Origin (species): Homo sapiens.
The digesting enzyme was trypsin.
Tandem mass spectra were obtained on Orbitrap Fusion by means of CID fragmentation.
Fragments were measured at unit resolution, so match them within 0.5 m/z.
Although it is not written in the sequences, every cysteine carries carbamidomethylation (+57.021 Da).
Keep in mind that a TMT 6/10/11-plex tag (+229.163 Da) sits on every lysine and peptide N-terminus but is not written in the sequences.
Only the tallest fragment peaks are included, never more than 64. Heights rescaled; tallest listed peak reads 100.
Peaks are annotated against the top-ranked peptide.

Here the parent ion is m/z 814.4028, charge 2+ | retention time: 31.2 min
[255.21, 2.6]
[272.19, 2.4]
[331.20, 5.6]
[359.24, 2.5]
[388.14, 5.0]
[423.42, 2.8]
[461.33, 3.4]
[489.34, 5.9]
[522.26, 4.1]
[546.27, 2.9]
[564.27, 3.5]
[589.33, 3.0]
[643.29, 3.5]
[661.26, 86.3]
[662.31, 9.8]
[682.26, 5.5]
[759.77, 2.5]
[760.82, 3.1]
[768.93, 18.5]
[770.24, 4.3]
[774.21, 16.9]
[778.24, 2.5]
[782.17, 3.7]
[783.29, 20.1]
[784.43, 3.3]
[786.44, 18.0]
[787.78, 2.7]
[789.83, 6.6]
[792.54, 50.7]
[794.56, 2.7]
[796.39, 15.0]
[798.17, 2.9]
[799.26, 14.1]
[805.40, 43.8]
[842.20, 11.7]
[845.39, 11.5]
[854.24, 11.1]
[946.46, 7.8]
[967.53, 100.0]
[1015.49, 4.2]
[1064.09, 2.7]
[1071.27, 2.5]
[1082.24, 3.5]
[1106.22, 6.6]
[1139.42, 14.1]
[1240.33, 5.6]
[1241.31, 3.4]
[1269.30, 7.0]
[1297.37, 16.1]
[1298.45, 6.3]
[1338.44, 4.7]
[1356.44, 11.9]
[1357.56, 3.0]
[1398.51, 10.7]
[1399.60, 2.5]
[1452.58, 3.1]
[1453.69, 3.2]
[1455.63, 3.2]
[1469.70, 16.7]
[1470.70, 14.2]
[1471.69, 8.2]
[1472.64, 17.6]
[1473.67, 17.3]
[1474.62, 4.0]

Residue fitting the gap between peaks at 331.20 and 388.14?
They sit 56.94 apart, and that matches glycine (G) (residue mass 57.02).

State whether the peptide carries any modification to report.
No, nothing to report.

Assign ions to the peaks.
272.19,y2
359.24,y3
522.26,y4
682.26,y5
783.29,y6
854.24,y7
967.53,y8
1139.42,y10
1240.33,y11
1297.37,y12
331.20,b1
388.14,b2
489.34,b3
546.27,b4
661.26,b5
774.21,b6
845.39,b7
946.46,b8
1356.44,b11
1453.69,b12
255.21,y2-NH3
643.29,b5-H2O
1338.44,b11-H2O
461.33,a3
805.40,precursor-H2O^2+
662.31,b5 iso1
784.43,y6 iso1
1241.31,y11 iso1
1298.45,y12 iso1
1357.56,b11 iso1

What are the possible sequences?
TGTGDIATCYSPR, probability 99%

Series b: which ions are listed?
b1, b2, b3, b4, b5, b6, b7, b8, b11 and b12.

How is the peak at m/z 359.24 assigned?
The annotation at m/z 359.24 is y3, which stands for the last 3 residues (SPR), charge 1+.

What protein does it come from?
Rho guanine nucleotide exchange factor 12 (ARHGEF12, Q9NZN5), residues 1317 to 1329.